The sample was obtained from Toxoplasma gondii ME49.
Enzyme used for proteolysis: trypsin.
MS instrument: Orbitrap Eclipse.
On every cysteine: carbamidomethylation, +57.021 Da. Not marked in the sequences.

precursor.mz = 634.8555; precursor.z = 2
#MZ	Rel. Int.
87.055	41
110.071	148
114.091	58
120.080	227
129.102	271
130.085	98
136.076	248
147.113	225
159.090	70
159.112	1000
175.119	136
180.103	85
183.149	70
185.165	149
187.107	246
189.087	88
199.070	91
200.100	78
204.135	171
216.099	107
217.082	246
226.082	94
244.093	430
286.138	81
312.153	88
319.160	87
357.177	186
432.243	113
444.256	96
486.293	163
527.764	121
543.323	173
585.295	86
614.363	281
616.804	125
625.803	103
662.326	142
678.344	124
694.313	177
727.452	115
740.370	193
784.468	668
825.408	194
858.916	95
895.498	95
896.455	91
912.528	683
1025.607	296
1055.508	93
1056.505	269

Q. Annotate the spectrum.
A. 87.055 (a1); 175.119 (y1); 216.099 (a2); 226.082 (b2-H2O); 244.093 (b2); 357.177 (b3); 444.256 (y4); 543.323 (y5); 614.363 (y6); 727.452 (y7); 784.468 (y8); 895.498 (y9-NH3); 912.528 (y9); 1025.607 (y10)

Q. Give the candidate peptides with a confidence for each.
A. NELQGLAVATPR
How sure: 90%

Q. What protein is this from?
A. Uncharacterized protein (TGME49_240980, S8FAH0), residues 123 to 134.

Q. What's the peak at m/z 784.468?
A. Ion y8 is the peak at m/z 784.468: the last 8 residues (GLAVATPR), charge 1+.